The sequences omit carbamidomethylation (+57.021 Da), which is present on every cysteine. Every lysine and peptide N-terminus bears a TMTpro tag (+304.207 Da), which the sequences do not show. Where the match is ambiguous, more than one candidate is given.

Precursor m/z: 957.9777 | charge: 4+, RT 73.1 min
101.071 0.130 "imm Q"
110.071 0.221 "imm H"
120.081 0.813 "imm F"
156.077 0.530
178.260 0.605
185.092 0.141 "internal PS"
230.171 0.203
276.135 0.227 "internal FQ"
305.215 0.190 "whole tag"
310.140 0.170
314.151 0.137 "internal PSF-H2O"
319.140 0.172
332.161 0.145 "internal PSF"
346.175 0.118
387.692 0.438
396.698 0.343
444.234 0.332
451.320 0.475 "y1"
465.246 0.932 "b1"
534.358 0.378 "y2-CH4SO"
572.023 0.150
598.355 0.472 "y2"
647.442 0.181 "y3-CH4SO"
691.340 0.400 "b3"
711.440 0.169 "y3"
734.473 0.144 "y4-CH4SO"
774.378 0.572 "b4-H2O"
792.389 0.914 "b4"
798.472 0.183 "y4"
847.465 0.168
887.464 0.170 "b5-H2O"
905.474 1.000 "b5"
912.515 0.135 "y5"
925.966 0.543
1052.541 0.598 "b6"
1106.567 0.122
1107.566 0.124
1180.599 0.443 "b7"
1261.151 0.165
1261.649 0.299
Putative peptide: CPETLFQPSFIGM[Oxidation]ESAGIHETTYNSIM[Oxidation]K, good
PTMs: oxidation on M13 and oxidation on M27
Chemical formula: C156[13C]14H264N36[15N]4O53S3
Monoisotopic mass: 3827.8706 Da
Share of listed intensity explained: 67%
Precursor neutral mass: 3827.882 Da

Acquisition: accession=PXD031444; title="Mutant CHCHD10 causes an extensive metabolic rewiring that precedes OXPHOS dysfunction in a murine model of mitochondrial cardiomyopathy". The biological source of the sample is Mus musculus. Sample conditions: material: heart. enzyme=trypsin. Fragmentation was carried out by HCD, with Orbitrap Fusion Lumos as the instrument.